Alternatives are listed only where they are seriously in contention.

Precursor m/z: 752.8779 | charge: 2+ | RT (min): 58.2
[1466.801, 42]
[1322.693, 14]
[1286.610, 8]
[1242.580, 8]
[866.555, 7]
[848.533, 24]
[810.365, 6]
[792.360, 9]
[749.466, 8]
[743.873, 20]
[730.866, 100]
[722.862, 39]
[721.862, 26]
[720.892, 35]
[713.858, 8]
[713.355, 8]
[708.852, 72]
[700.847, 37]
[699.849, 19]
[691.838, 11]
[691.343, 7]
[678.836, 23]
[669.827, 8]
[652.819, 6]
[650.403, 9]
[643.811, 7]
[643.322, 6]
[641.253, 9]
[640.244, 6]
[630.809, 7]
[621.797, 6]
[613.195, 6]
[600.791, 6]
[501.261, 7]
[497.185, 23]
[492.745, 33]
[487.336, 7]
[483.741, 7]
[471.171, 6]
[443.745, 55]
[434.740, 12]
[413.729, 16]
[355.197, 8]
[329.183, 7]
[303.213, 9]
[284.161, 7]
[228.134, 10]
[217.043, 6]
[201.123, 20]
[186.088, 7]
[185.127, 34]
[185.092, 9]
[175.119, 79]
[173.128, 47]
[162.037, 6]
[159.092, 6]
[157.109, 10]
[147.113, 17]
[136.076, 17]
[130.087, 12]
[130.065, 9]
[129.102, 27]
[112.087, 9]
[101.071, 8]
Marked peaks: 112.087 = imm. R-NH3; 136.076 = imm. Y; 157.109 = y1-H2O; 173.128 = a2; 175.119 = y1; 201.123 = b2; 284.161 = b3-H2O; 303.213 = y2; 355.197 = b4-H2O; 487.336 = y4; 492.745 = y8-NH3 2+; 501.261 = y8 2+; 643.811 = y11-H2O 2+; 650.403 = y5; 652.819 = y11 2+; 743.873 = precursor-H2O 2+; 749.466 = y6; 848.533 = y7; 1286.610 = y11-H2O
Proposed peptides: {"TVTAMDVVYALKR + a calcium ion in place of two protons (+37.947 Da) (site open)": "strong"}
Protein: Histone H4 (H4C1, P62805)
Organism: Homo sapiens

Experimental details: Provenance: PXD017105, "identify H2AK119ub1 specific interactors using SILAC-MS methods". The sample analysed here came from Homo sapiens. Conditions of this sample: strain: HEK293T; material: nuclear extract pull-down; extract: mononucleosome pull-down, in-gel digest; bait: H2AK119ub1 mononucleosome and unmodified H2A mononucleosome mixed. Protease used: trypsin. Instrument: Q Exactive (fragmentation by HCD).